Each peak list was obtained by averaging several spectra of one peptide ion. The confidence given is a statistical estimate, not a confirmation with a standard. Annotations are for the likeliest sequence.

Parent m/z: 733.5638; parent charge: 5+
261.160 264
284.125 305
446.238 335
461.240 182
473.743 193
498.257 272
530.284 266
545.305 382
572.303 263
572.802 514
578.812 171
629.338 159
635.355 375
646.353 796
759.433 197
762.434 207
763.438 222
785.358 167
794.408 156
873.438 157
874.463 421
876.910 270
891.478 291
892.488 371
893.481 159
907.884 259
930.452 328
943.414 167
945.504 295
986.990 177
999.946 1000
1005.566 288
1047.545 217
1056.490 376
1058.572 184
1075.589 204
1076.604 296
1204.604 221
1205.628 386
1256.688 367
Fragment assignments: y4 (446.238); y5 +V (545.305); y6 +T (646.353); y7 +I (759.433); y8 +D (874.463); y9 +A (945.504); y12 +PTL (1256.688); b14^2 (876.910); b16^2 +MD (999.946); b17^2 +L (1056.490); int. PTLAD (498.257)
Candidate sequences:
* LAWSYQTVHHDLWDMDLPAQPTLADITVNGQK, highly likely
PTMs: none
Molecular formula: C165H247N43O50S
Backbone bonds with an ion: 10 of 31
Protein: Quinoprotein glucose dehydrogenase (gcd, P15877)
Residues: 453-484

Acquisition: Biological source: Escherichia coli. The peptide ions were fragmented by HCD.